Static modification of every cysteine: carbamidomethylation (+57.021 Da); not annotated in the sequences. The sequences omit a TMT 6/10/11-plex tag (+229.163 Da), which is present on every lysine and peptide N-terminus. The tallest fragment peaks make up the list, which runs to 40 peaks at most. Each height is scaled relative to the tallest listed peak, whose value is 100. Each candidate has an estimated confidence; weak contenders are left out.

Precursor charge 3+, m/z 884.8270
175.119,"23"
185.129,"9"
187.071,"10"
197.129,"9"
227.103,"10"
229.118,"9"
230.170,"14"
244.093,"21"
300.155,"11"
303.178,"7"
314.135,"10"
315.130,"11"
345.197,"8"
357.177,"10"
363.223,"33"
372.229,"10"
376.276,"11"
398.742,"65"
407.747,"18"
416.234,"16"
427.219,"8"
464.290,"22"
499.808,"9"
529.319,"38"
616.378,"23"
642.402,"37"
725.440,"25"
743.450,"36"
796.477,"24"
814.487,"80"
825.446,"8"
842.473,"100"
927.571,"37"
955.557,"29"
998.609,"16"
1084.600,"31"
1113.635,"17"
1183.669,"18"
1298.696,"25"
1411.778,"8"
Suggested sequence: DAILTALADQLDVEIPESLLQR, 0.99
Error: +0.3 ppm; Intensity explained: 81%; Neutral mass: 2651.459 Da
Peaks accounted for: 842.473 y7; 814.487 b6; 529.319 b3; 927.571 b7; 642.402 b4; 743.450 b5; 1084.600 y9; 955.557 y8; 1298.696 y11; 725.440 b5-H2O; 796.477 b6-H2O; 175.119 y1; 616.378 y5; 244.093 internal-DQ; 1183.669 y10; 1113.635 b9; 998.609 b8; 416.234 b2; 230.170 whole tag; 315.130 internal-ADQ; 300.155 internal-LAD; 314.135 internal-PES; 357.177 internal-DQL; 187.071 internal-AD; 227.103 internal-PE; 229.118 internal-LD; 185.129 internal-AI; 825.446 y7-NH3; 1411.778 y12; 345.197 b1; 427.219 internal-IPES; 303.178 y2

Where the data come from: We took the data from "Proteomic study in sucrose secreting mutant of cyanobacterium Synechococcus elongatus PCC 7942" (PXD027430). Derived from Synechococcus elongatus PCC 7942 = FACHB-805. Sample details: strain: PCC 7942. Digestion protease: trypsin. Measured on Q Exactive HF.